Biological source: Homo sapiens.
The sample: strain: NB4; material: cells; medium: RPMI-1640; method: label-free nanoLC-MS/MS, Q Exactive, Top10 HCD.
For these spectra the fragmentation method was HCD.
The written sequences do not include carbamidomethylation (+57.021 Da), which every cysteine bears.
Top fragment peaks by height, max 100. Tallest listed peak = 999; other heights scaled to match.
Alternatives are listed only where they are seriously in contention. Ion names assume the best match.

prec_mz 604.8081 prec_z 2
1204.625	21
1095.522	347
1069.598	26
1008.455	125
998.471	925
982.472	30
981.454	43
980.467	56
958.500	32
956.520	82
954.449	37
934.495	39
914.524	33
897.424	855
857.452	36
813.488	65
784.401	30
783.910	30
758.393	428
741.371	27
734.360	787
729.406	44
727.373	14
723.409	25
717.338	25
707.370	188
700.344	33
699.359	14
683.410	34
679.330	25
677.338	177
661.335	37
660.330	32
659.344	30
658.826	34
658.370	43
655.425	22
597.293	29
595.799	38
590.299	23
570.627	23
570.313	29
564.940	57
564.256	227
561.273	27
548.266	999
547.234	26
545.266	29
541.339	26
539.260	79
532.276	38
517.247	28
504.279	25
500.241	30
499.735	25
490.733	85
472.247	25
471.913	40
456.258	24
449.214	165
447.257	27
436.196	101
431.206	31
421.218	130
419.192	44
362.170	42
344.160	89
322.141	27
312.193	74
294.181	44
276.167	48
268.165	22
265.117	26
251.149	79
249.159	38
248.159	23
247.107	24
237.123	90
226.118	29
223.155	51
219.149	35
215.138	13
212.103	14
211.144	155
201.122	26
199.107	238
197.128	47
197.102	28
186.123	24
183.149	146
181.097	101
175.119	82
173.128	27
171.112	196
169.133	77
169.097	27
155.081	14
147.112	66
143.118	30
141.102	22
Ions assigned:
143.118 → internal-GL-CO
171.112 → internal-GL
175.119 → y1
181.097 → internal-PT-H2O
183.149 → a2
199.107 → internal-PT
211.144 → b2
237.123 → internal-TY-CO
247.107 → internal-TY-H2O
265.117 → internal-TY
276.167 → y2
294.181 → b3-H2O
312.193 → b3
322.141 → internal-TYG
344.160 → internal-PTY-H2O
362.170 → internal-PTY
419.192 → internal-PTYG
436.196 → y3
449.214 → y7++
490.733 → y8-H2O++
499.735 → y8++
500.241 → y8++ iso1
504.279 → a5
532.276 → b5
539.260 → y9-H2O++
547.234 → y4-NH3
548.266 → y9++
564.256 → y4
595.799 → precursor-H2O++
660.330 → internal-PTYGLQ
677.338 → y5
717.338 → y6-NH3
734.360 → y6
897.424 → y7
980.467 → y8-H2O
998.471 → y8
1095.522 → y9
Interpretation: IPTYGLQCTR, probability 99%
Modifications: only the fixed ones
Elemental formula: C52H85N15O16S
Calculated mass: 1207.6019 Da
Precursor error: -0.2 ppm
Intensity explained: 70%
Backbone bonds with an ion: 9 of 9
Protein: Fatty acid synthase (FASN, P49327)
Species: Homo sapiens
Neutral mass: 1207.602 Da